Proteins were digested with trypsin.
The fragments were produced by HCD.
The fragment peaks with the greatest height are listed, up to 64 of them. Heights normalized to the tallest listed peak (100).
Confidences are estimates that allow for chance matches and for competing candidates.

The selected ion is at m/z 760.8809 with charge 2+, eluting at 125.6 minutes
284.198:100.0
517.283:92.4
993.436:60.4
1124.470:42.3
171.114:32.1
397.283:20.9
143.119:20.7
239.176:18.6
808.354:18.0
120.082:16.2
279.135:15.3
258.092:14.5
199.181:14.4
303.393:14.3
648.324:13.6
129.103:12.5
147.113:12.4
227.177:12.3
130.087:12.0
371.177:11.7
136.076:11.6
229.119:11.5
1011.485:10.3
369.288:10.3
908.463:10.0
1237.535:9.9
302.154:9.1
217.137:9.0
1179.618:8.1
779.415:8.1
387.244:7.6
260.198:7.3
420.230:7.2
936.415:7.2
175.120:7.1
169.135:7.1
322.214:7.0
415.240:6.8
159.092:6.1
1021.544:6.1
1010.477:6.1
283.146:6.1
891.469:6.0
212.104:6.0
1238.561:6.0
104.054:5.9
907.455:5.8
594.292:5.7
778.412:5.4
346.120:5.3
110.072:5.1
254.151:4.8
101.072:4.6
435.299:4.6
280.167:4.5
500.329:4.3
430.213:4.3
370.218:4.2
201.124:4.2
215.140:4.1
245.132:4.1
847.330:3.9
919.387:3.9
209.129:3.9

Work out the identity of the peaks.
| m/z | ion |
|---|---|
| 101.072 | imm(Q) |
| 104.054 | imm(M) |
| 129.103 | y1-H2O+ |
| 130.087 | y1-NH3+ |
| 143.119 | a2+ |
| 147.113 | y1+ |
| 171.114 | b2+ |
| 199.181 | LL-CO internal |
| 217.137 | LM-CO internal |
| 227.177 | LL internal |
| 245.132 | LM internal |
| 258.092 | PC[Carbamidomethyl] internal |
| 260.198 | y2+ |
| 284.198 | b3+ |
| 302.154 | LMG internal |
| 346.120 | GQC[Carbamidomethyl] internal |
| 369.288 | a4+ |
| 371.177 | PC[Carbamidomethyl]I internal |
| 397.283 | b4+ |
| 415.240 | LLMG internal |
| 420.230 | y3+ |
| 430.213 | LMGQ internal |
| 517.283 | y4+ |
| 648.324 | y5+ |
| 808.354 | y6+ |
| 919.387 | y7-NH3+ |
| 936.415 | y7+ |
| 993.436 | y8+ |
| 1124.470 | y9+ |

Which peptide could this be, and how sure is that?
GLLLMGQC[Carbamidomethyl]MPC[Carbamidomethyl]IK [99%]

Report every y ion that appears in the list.
y1, y2, y3, y4, y5, y6, y7, y8 and y9.